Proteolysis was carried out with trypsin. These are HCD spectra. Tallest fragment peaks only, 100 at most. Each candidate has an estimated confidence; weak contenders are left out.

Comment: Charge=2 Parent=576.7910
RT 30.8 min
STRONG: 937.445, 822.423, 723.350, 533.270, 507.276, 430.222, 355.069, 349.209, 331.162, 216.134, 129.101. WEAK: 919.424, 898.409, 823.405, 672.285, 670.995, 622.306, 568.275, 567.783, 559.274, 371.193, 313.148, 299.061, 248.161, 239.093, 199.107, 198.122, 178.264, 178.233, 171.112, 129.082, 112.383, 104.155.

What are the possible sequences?
SKDVTDSATTK [99%]

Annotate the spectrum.
y2+ = 248.161, y3+ = 349.209, y5+ = 507.276, y6+ = 622.306, y7+ = 723.350, y8+ = 822.423, y9+ = 937.445, y10++ = 533.270, b2+ = 216.134, b3+ = 331.162, b4+ = 430.222, y1-H2O+ = 129.101, y9-H2O+ = 919.424, b2-H2O+ = 198.122, b2-NH3+ = 199.107, b3-H2O+ = 313.148, precursor-H2O++ = 567.783, precursor-NH3++ = 568.275

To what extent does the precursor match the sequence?
The mass error is +0.4 ppm, as the calculated m/z is 576.7908.

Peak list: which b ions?
b2, b3 and b4.

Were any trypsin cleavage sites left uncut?
Total missed: 1 (after K2).